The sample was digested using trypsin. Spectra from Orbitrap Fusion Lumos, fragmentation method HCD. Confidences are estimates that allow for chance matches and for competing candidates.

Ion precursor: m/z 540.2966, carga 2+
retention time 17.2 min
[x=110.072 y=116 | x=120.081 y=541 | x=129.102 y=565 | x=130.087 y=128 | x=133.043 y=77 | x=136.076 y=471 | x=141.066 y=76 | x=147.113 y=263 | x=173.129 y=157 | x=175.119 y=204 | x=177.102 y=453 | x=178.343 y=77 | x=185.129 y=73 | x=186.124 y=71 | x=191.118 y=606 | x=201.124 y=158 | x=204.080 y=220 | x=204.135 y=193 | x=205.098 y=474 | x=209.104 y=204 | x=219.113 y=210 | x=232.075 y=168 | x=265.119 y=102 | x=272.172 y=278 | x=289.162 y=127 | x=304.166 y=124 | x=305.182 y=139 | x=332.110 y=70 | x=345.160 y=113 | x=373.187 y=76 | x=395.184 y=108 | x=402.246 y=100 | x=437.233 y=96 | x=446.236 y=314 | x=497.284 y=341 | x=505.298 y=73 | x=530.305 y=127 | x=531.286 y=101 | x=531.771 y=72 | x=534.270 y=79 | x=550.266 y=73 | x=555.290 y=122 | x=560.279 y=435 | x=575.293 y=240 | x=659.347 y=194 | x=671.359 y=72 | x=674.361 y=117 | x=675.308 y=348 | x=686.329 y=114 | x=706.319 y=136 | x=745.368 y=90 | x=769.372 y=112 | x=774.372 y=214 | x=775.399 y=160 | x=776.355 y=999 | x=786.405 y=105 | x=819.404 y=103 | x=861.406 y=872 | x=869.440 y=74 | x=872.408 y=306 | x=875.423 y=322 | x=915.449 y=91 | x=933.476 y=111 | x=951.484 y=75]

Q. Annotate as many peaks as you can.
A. 147.113 y1+, 204.135 y2+, 305.182 y3+, 505.298 y5+, 575.293 b5+, 674.361 b6+, 933.476 b9+, 129.102 y1-H2O+, 130.087 y1-NH3+, 186.124 y2-H2O+, 531.286 parent-H2O++, 120.081 Imm-F

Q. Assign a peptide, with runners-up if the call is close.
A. GRVFDVTTGK
Confidence: high
Probably mixed in: AFSDEQINR, 2+, precursor 540.26. Ions: 175.119 y1+, 219.113 b2+, 289.162 y2+, 402.246 y3+, 530.305 y4+, 659.347 y5+, 774.372 y6+, 861.406 y7+